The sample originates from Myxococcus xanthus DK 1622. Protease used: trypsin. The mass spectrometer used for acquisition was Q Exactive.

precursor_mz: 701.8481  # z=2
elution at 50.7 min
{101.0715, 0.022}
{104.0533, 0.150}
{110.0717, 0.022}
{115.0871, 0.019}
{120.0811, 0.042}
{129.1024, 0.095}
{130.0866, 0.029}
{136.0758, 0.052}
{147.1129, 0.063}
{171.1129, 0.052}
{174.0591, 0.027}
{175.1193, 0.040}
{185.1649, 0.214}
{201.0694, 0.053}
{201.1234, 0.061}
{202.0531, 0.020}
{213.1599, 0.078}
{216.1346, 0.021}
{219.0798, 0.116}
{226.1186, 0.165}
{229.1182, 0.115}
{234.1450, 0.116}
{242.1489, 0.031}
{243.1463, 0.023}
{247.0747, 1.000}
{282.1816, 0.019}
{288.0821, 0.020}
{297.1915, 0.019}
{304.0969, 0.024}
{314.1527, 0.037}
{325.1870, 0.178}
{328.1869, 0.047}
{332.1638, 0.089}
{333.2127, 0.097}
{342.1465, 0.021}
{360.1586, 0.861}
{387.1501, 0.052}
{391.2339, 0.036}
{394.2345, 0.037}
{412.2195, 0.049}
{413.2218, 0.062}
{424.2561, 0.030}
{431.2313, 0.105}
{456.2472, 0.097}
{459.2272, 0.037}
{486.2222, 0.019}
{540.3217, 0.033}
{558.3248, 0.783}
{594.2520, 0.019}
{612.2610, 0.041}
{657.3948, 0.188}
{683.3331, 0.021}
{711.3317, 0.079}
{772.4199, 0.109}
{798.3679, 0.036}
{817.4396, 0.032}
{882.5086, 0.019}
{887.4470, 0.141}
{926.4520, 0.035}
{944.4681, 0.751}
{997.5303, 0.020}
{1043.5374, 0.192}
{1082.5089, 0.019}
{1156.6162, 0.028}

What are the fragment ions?
b2: 247.07
b3: 360.16
y5: 558.32
y9: 944.47
int. LV-CO: 185.16
y10: 1043.54
y6: 657.39
int. VPQ: 325.19
int. PQ: 226.12
imm(M): 104.05
y8: 887.45
y2: 234.15
a2: 219.08
int. DL: 229.12
y7: 772.42
a4: 431.23
y3: 333.21
y1-H2O: 129.10
a3: 332.16
int. LV: 213.16
y1: 147.11
int. DL-CO: 201.12
int. VGN(deam)D: 387.15
int. PQVS: 412.22
int. DLV: 328.19
b4: 459.23
y9-H2O: 926.45
int. VPQV: 424.26
y1-NH3: 130.09
y11: 1156.62
imm(Q): 101.07
b3-H2O: 342.15
y2-H2O: 216.13
int. GN(deam)D: 288.08

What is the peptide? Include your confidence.
MDLVGN(deam)DVPQVSK, probability 99%

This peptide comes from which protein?
L-lysine 2,3-aminomutase (MXAN_4699, Q1D3A8), residues 174 to 186.

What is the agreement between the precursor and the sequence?
Expected m/z 701.8478; deviation +0.5 ppm.